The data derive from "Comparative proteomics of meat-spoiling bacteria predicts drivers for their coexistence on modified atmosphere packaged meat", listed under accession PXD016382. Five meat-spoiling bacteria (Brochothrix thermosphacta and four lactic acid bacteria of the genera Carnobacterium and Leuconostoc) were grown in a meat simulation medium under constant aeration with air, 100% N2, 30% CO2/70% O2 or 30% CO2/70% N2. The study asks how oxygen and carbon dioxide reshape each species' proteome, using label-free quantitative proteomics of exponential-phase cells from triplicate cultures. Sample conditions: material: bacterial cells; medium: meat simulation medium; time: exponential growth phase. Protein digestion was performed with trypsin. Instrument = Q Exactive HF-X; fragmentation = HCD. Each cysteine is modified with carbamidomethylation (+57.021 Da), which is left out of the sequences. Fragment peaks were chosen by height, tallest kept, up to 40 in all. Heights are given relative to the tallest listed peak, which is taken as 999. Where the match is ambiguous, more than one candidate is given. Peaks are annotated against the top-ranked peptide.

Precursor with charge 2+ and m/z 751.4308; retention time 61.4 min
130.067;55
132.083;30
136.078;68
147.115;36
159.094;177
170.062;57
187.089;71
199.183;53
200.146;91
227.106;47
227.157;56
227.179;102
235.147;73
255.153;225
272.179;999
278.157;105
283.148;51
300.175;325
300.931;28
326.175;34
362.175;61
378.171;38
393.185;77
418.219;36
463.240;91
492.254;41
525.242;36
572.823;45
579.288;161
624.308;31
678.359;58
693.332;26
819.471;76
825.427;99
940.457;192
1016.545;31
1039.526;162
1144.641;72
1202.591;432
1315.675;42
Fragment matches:
y1: 147.115
a2: 199.183
b2: 227.179
y10^2: 572.823
y7: 819.471
y10: 1144.641
Candidate peptides:
1. LLMPEVPTDVFIK - very likely, 90%
Theoretical neutral mass: 1500.8262 Da | Error: +13.9 ppm | Backbone bonds with an ion: 4 of 12 | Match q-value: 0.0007 | Source protein: Branched-chain-amino-acid aminotransferase (RAK27_12515, A0AAW9KBE7) | Location: 90-102 | Measured neutral mass: 1500.847 Da | Stretches of unproven order: P4-V6, P7-I12